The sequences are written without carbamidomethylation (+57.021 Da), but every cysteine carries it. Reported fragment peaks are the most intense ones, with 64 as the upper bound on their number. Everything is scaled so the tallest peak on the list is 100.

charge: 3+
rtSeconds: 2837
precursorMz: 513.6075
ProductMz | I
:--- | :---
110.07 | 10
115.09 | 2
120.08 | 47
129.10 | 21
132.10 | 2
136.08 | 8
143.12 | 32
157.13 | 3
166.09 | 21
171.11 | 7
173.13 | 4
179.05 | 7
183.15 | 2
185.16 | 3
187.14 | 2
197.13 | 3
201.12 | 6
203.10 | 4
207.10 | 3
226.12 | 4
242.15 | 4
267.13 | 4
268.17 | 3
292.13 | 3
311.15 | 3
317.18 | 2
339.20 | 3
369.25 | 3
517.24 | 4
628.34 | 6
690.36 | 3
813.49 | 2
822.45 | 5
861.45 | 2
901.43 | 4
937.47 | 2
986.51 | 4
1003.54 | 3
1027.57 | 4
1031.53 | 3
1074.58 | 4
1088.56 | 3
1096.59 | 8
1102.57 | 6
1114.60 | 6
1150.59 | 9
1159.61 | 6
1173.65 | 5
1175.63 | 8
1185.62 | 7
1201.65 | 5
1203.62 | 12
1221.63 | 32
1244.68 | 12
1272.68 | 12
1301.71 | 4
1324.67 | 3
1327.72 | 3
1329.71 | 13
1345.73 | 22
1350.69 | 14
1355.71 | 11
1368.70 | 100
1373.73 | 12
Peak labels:
166.09  y(1) +F
267.13  y(2) +T
822.45  y(8)
937.47  y(9) +D
1150.59  y(11) +GR
1221.63  y(12) +A
1368.70  y(13) +F
171.11  b(2) +GI
1031.53  b(10)
1088.56  b(11) +G
1201.65  b(12) +L
1272.68  b(13) +A
1373.73  b(14) +T
1203.62  y(12)-H2O
1350.69  y(13)-H2O
1355.71  b(14)-H2O
143.12  a(2)
1003.54  a(10)
1173.65  a(12)
1244.68  a(13)
1345.73  a(14)
242.15  int. GLA
120.08  immonium F
Matches:
1) GIFAGRDASRGLATF (almost certain, 99%)
Chemical formula: C68H107N21O20
Theoretical neutral mass: 1537.8001 Da
Precursor error: +0.4 ppm
Backbone bonds with an ion: 10 of 14
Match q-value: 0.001
Taxon: Mus musculus
Order taken from the database: G1-I2, G5-R6, A8-R10

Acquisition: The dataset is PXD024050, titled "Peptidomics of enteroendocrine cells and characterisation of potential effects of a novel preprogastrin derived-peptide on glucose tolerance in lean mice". This sample is of Mus musculus origin. The peptides went into the measurement without being digested by a protease. MS instrument: Q Exactive.